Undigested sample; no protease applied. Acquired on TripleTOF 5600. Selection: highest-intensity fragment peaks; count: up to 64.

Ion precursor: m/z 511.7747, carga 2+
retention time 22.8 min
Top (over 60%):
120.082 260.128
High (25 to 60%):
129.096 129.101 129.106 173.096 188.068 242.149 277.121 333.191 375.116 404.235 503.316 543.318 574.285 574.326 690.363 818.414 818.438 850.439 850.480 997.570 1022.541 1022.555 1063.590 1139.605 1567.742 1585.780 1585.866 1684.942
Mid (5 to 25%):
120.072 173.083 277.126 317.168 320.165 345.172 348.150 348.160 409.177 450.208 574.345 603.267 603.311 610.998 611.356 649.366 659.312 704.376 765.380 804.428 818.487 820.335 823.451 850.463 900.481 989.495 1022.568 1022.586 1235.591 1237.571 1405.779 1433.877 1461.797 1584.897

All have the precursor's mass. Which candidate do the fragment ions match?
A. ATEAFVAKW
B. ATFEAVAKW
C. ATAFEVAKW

The answer is B.

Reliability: 0.99
Fragment annotation:
- 333.191: y2
- 404.235: y3
- 503.316: y4
- 574.326: y5
- 850.439: y7
- 173.096: b2
- 320.165: b3
- 690.363: b7
- 818.438: b8
- 1022.541: precursor
- 242.149: internal AVA
- 348.160: internal FEA
- 120.082: immonium F